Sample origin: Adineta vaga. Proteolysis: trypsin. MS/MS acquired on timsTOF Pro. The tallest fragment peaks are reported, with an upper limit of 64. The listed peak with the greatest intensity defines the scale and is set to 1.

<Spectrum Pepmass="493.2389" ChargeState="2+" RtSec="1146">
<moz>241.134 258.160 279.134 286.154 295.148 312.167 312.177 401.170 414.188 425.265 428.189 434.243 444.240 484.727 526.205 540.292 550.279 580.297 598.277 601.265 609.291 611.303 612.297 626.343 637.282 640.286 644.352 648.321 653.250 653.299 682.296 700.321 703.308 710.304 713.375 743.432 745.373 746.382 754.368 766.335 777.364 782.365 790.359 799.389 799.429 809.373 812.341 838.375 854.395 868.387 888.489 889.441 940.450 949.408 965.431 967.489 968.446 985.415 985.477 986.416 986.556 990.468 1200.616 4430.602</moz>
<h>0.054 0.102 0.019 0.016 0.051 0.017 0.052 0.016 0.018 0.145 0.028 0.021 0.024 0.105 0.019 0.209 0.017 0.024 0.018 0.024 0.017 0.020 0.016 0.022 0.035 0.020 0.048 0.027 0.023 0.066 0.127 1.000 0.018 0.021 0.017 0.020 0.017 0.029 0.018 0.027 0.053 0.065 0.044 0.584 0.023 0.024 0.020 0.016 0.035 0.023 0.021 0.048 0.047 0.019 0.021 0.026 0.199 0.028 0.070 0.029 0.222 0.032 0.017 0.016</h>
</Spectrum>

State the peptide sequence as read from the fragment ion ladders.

Neutral precursor mass: 984.463 Da, from m/z 493.2389 at charge 2+.

y ions: C-terminus first, starting mass water plus a proton (19.018):
y2 312.177: +293.159 = a gap that may be H + R (this step gives no order)
y3 425.265: +113.088 = L/I
y4 540.292: +115.027 = D
y5 700.321: +160.029 = C(+57.02)
y6 799.389: +99.068 = V
Gap between the last y ion and the whole peptide (MH+): 186.08 = W

From these steps alone: WVC[+57.0215]DL<gap 293.159>. Any L could be I.

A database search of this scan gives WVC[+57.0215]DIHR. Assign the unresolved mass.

The gap of 293.159 is HR, calculated 293.160.
Its calculated mass is 984.460 Da, and the precursor gives 984.463.

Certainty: confident, 99%
Labelled peaks:
- a2, 258.160
- b2, 286.154
- y2-NH3, 295.148
- y2, 312.177
- y3, 425.265
- precursor-NH3(2+), 484.727
- internal C[+57.0215]DIH, 526.205
- y4, 540.292
- y5-H2O, 682.296
- y5, 700.321
- y6-NH3, 782.365
- y6, 799.389